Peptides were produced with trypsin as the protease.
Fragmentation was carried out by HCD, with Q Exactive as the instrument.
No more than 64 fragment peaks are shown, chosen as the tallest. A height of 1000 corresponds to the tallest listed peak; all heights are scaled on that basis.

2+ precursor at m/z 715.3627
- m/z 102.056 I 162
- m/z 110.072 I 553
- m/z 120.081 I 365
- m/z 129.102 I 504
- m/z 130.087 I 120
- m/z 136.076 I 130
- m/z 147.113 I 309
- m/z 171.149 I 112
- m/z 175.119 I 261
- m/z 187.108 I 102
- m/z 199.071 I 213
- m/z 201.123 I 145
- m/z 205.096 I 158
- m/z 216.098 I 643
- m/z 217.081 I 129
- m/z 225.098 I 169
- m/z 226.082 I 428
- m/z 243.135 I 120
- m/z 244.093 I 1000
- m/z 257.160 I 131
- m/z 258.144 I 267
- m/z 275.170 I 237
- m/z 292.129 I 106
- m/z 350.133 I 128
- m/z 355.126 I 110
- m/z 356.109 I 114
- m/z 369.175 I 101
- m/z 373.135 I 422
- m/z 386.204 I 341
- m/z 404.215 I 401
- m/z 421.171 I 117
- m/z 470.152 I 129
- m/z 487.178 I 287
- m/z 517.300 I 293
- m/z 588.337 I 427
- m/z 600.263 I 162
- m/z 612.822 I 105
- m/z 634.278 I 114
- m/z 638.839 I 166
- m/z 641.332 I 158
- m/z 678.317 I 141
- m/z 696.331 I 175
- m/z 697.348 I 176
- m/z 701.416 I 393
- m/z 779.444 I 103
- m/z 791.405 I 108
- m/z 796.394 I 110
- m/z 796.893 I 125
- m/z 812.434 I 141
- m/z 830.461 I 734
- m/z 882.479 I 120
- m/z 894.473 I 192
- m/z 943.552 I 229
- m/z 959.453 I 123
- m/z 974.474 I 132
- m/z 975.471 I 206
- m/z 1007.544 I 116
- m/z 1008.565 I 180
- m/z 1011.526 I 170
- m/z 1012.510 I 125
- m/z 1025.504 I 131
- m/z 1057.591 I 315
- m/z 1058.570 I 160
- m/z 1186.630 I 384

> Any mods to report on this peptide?
No, none.

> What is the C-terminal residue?
Lysine [K].

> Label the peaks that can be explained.
147.113 y1 +K, 275.170 y2 +Q, 404.215 y3 +E, 517.300 y4 +I, 588.337 y5 +A, 701.416 y6 +L, 830.461 y7 +E, 943.552 y8 +I, 1057.591 y9 +N, 1186.630 y10 +E, 244.093 b2 +NE, 373.135 b3 +E, 487.178 b4 +N, 600.263 b5 +I, 129.102 y1-H2O, 130.087 y1-NH3, 257.160 y2-H2O, 258.144 y2-NH3, 386.204 y3-H2O, 226.082 b2-H2O, 355.126 b3-H2O, 356.109 b3-NH3, 470.152 b4-NH3, 216.098 a2, 243.135 internal IE, 102.056 imm E

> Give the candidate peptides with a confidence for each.
NEENIELAIEQK, very strong, 99%

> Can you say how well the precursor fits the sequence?
We calculate m/z 715.3621, so the error is +0.8 ppm.

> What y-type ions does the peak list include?
y1, y2, y3, y4, y5, y6, y7, y8, y9 and y10.